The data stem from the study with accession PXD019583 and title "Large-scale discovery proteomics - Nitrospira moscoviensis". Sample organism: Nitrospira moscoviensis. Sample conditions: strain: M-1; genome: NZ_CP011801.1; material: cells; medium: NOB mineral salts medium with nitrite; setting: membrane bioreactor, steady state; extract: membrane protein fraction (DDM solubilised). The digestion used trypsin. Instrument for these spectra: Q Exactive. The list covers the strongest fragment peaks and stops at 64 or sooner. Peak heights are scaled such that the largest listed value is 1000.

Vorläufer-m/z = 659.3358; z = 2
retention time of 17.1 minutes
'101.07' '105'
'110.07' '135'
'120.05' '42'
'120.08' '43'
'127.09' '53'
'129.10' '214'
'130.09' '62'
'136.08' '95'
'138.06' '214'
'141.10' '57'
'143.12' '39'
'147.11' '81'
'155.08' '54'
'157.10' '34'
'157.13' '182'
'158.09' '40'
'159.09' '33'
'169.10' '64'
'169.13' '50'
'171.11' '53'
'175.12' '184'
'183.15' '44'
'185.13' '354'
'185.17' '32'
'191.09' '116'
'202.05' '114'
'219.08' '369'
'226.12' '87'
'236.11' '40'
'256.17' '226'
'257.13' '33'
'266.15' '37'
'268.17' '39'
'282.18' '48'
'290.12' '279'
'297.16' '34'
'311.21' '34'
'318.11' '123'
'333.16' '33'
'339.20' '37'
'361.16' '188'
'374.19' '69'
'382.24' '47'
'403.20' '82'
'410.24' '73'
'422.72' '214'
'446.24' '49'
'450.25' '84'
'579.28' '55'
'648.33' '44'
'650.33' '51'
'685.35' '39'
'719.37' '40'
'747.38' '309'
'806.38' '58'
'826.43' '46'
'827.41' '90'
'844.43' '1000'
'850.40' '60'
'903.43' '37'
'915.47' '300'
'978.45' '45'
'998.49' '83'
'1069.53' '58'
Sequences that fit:
1. IAAM[Oxidation]APPAEFQR, near certain
Modifications: oxidation on M4 | Monoisotopic mass: 1316.6547 Da | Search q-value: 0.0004 | Protein: Toluene transporter subunit: ATP-binding component of ABC superfamily (yrbF, A0A0K2G874) | Protein positions: 216-227 | Taxon: Nitrospira moscoviensis | Precursor neutral mass: 1316.657 Da | Order not shown by the fragments: I1-A2, F10-Q11
Assignments:
175.12: y(1)
450.25: y(3)
579.28: y(4)
650.33: y(5)
747.38: y(6)
374.19: y(6)++
844.43: y(7)
422.72: y(7)++
915.47: y(8)
185.13: b(2)
256.17: b(3)
403.20: b(4)
158.09: y(1)-NH3
826.43: y(7)-H2O
827.41: y(7)-NH3
339.20: b(4)-CH4SO
410.24: b(5)-CH4SO
157.13: a(2)
141.10: int AP-CO
169.10: int AP
191.09: int AM[Oxidation]-CO
219.08: int AM[Oxidation]
266.15: int APP
290.12: int AAM[Oxidation]
361.16: int AAM[Oxidation]A
101.07: imm Q
120.08: imm F